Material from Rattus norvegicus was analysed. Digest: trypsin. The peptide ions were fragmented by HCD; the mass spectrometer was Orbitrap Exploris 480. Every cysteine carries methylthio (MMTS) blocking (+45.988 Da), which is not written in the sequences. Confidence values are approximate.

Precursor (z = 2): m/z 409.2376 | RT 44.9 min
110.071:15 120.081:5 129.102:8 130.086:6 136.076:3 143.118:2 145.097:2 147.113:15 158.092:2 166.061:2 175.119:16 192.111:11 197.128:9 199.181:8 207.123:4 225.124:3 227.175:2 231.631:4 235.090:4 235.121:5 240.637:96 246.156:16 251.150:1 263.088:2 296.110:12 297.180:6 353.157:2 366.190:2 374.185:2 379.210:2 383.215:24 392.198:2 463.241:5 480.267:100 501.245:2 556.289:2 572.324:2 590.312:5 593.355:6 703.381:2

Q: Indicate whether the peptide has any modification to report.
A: Yes, modified as follows: cyclisation to pyroglutamate on the N-terminus.

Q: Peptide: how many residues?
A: Residue count: 7.

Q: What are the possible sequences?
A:
#1 [-17.0265]-QLLPHAR [firm]

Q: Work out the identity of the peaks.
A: 480.267: y4, 240.637: y4++, 383.215: y3, 175.119: y1, 246.156: y2, 110.071: imm(H), 197.128: a2, 199.181: LL-CO internal, 297.180: y5++, 593.355: y5, 235.121: PH internal, 463.241: y4-NH3, 207.123: PH-CO internal, 225.124: b2, 572.324: b5, 366.190: y3-NH3, 227.175: LL internal, 158.092: y1-NH3

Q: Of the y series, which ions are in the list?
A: y1, y2, y3, y4 and y5.

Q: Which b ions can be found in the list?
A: b2 and b5.

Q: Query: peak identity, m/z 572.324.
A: It is b5 at m/z 572.324: the first 5 residues (QLLPH), charge 1+.

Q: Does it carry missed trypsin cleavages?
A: Count: 0.